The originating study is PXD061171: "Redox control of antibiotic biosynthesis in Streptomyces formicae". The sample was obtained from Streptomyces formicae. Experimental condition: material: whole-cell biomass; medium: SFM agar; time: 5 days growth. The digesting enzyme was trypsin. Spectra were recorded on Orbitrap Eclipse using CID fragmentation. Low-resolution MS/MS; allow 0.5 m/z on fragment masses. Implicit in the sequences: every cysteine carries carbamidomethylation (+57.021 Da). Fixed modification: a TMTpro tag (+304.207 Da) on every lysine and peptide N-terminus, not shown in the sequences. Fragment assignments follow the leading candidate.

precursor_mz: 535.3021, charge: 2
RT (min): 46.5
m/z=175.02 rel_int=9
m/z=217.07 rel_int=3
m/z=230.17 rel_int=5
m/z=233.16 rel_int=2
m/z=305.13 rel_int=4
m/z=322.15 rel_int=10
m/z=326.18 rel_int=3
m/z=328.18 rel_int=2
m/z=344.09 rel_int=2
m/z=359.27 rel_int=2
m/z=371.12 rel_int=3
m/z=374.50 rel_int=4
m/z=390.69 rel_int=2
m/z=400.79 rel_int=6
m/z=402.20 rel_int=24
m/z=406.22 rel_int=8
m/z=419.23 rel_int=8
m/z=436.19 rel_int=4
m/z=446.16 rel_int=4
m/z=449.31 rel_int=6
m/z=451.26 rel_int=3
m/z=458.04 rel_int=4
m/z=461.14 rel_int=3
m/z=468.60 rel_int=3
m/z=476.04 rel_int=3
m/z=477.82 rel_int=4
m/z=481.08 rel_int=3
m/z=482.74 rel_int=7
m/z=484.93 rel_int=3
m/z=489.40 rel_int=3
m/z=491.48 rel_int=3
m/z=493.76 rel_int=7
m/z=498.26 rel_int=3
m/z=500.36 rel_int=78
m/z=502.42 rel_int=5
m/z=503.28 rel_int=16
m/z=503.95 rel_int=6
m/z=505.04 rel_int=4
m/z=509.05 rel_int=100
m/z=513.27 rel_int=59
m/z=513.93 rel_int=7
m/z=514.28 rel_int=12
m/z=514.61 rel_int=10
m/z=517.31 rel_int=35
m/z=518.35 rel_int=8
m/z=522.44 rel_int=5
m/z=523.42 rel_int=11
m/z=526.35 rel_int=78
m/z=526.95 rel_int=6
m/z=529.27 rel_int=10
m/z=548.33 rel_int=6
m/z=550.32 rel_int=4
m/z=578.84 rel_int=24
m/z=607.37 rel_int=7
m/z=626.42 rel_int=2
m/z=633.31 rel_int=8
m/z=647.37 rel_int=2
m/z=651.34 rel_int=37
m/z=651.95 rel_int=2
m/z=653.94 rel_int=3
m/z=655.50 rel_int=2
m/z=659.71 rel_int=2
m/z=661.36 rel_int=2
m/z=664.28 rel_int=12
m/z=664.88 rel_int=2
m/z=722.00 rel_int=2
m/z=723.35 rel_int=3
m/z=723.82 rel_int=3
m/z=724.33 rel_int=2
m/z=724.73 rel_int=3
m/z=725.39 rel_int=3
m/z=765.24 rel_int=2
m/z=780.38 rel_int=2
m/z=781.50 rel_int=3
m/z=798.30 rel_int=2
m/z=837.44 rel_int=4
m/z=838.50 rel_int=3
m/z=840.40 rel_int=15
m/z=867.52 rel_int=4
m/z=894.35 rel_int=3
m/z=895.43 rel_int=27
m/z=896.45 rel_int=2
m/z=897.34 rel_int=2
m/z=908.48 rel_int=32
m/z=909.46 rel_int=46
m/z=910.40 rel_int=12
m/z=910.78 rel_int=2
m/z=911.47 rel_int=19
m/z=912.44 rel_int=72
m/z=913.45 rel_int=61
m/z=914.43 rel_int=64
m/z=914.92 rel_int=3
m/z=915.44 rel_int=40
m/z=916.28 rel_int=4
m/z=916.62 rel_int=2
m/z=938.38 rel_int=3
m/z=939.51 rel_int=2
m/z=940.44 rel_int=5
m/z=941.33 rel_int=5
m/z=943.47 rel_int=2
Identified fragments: 175.02 [y1], 322.15 [y2], 419.23 [y3], 607.37 [y5], 664.28 [y6], 406.22 [b1], 550.32 [b3], 651.34 [b4], 895.43 [b6], 402.20 [y3-NH3], 503.28 [y4-NH3], 633.31 [b4-H2O], 526.35 [parent-H2O^2], 896.45 [b6+i]
Top candidate: TGSTPFR
Confidence: 98%
Mods: only the fixed ones
Error: +0.7 ppm
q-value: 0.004
Observed mass: 1068.590 Da
Order not fixed by the main ion series: none